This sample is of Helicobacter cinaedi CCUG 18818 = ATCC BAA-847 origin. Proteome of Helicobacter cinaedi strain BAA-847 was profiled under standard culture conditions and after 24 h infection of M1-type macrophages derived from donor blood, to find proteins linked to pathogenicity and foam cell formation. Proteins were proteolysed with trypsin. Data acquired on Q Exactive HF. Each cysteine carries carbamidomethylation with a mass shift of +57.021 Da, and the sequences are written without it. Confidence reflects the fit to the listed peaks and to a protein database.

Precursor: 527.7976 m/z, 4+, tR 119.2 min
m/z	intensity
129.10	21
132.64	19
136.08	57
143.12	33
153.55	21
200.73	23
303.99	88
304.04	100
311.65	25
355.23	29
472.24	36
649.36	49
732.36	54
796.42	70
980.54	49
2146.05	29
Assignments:
y7 796.42
immonium Y 136.08
b6 732.36
y6 649.36
y9 980.54
b4 472.24
internal GLLA 355.23
y1-H2O 129.10
Best hit: DKEVPYIGLLALFASDTKK
Match confidence: probable
Mods: none | Precursor error: +2.3 ppm | Matched intensity: 52% | Bonds covered: 5 of 18 | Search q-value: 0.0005 | Protein's organism: Helicobacter cinaedi | Precursor neutral mass: 2107.161 Da